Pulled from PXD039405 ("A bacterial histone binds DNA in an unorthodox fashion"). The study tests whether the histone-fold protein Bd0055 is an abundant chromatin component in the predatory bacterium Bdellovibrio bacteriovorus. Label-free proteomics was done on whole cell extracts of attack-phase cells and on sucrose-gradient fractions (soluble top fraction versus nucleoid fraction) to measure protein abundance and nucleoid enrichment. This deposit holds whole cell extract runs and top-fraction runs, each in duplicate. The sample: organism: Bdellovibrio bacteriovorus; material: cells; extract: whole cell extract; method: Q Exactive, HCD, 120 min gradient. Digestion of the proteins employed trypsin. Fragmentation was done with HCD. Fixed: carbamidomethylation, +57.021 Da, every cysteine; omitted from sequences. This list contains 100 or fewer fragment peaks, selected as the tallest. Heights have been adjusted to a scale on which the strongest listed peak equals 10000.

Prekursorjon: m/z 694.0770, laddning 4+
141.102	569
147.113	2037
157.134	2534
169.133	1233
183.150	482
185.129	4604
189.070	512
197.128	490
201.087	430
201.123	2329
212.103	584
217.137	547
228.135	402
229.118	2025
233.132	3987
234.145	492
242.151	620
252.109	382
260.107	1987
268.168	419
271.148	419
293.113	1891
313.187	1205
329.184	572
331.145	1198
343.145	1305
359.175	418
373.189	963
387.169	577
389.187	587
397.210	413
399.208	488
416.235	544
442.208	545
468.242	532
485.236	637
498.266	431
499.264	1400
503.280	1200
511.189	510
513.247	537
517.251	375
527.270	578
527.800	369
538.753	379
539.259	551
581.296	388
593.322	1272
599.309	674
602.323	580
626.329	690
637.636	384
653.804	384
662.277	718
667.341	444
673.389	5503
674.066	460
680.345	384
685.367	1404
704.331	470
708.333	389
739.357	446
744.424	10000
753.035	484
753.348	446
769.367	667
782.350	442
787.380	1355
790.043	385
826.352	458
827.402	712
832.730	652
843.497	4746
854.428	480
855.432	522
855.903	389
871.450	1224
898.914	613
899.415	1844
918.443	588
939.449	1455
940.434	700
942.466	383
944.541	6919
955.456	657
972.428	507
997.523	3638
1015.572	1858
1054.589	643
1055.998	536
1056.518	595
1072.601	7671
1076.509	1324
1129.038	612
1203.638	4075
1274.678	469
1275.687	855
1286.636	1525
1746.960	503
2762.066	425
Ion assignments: 147.113 [y1], 197.128 [b2-CH4SO], 233.132 [a2], 234.145 [y2], 389.187 [b3], 468.242 [y4], 513.247 [y13^3], 517.251 [b4], 538.753 [y9^2], 753.035 [y20^3], 769.367 [y13^2], 826.352 [y7], 898.914 [y16^2], 939.449 [y8], 955.456 [y17^2], 1076.509 [y9], 1129.038 [y20^2], 1286.636 [y11]
Call: M(ox)IQQFAELSGDHNPIHLNDEYASK
Confidence: 90%
Mods: oxidation on M1
Formula: C120H181N33O41S
Calculated monoisotopic mass: 2772.2813 Da
Cleavages seen: 12 of 23
Stretches of unproven order: M1-Q3, F5-E7, S9-D11, H12-N13, P14-I15, N18-E20, Y21-A22
Looks chimeric with: LAMGATVAGLNEIK (2+, m/z 694.39): 185.129 [b2], 373.189 [b4], 503.280 [y4], 673.389 [y6], 744.424 [y7], 843.497 [y8], 944.541 [y9], 1072.601 [y11], 1203.638 [y12], 1274.678 [y13]